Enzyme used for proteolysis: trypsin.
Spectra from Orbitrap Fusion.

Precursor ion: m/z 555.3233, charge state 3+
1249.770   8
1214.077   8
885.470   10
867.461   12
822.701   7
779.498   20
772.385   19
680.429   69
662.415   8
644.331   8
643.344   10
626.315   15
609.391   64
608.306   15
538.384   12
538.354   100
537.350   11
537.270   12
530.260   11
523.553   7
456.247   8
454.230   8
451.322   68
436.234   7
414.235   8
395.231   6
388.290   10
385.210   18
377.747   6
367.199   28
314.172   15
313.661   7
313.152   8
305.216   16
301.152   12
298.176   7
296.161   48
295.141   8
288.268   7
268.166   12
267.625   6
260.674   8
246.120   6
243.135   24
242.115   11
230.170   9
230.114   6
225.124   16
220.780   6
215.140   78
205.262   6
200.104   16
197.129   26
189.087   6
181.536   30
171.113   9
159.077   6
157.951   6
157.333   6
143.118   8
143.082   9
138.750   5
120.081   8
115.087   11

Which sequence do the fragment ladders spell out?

Charge 3+ and m/z 555.3233 put the neutral mass of the precursor at 1662.948 Da.

In the y series, reading runs from the C-terminus and begins at water plus a proton (19.018):
y1 451.322: +432.304 = K(+304.21)
y2 538.354: +87.032 = S
y3 609.391: +71.037 = A
y4 680.429: +71.038 = A
y5 779.498: +99.069 = V
MH+ exceeds the last y ion by 884.46, corresponding to an unresolved gap

b-ion series, N-terminus onward, starting at 1.007 (a proton):
b2 243.135: +242.128 = a gap that fits E + L/I (order open)
b3 314.172: +71.037 = A
b4 385.210: +71.038 = A
b? 644.331: +259.121 = a gap that fits C + R (order open)
b? 772.385: +128.054 = Q
b? 885.470: +113.085 = L/I

Sequence with mass gaps: (242.128 Da)AA(259.121 Da)QLVAASK(tmtpro). Read L as L or I.

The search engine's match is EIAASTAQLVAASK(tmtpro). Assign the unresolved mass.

EI weighs 242.127, for the gap of 242.128.
STA weighs 259.117, for the gap of 259.121.
The peptide's calculated mass is 1662.948 Da.

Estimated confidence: 99%
Annotated peaks:
538.354  y2
215.140  a2
680.429  y4
451.322  y1
609.391  y3
296.161  b3-18
367.199  b4-18
243.135  b2
779.498  y5
772.385  b8
385.210  b4
200.104  AQ internal
305.216  tag ion
225.124  b2-18
314.172  b3
626.315  b7-18
301.152  TAQ internal
867.461  b9-18
115.087  AA-28 internal
885.470  b9
143.082  AA internal
171.113  VA internal
454.230  b5-18
260.674  y2-18^2+
644.331  b7
414.235  TAQL internal
143.118  VA-28 internal
662.415  y4-18
189.087  ST internal
230.114  AAS internal
159.077  AS internal